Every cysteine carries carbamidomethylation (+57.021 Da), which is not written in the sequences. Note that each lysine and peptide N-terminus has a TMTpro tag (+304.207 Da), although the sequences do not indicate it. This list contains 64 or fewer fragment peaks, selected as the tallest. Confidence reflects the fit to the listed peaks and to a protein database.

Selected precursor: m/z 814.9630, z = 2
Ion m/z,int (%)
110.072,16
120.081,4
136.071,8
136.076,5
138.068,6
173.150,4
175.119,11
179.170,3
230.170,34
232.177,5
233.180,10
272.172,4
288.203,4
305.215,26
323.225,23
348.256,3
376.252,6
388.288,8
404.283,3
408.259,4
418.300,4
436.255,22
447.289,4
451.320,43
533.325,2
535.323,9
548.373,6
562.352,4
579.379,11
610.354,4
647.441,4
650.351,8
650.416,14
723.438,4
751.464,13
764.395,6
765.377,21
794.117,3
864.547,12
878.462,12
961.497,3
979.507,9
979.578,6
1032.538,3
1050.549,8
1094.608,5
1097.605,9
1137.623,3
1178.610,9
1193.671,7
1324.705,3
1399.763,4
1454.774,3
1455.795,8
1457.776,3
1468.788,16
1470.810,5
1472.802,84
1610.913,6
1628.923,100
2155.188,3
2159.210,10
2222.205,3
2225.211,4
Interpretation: MVN[+0.9840]DLTAQK
Match probability: 99%
PTMs: deamidation on N3 | Calculated mass: 1627.9100 Da | Error: +0.9 ppm | Bond coverage: 8 of 8 | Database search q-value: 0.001 | From protein: Myosin heavy chain, cardiac muscle isoform isoform X3 (LOC103050634, A0A9F2QWV4) | Position in protein: 1359-1367 | Taxon: Python bivittatus | Order not fixed by the main ion series: none
Labelled peaks: precursor (1628.923), y1 (451.320), tag ion (305.215), b1 (436.255), b4 (765.377), y3 (650.416), y4 (751.464), y5 (864.547), b5 (878.462), y2 (579.379), b8 (1178.610), b2 (535.323), b6 (979.507), b3 (650.351), b7 (1050.549), y8 (1193.671), y6 (979.578), y7 (1094.608), a1 (408.259), y2-NH3 (562.352), b7-H2O (1032.538), b6-H2O (961.497)

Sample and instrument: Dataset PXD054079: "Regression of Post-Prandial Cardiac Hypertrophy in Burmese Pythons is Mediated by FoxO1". The sample under study is from Python bivittatus. Conditions of this sample: material: heart ventricle tissue; mixed: pooled feeding timepoints (TMT multiplex). The sample was digested using trypsin. Acquisition instrument: Q Exactive HF-X. Processing: isotope clusters collapsed and converted to charge 1; other peaks left as measured.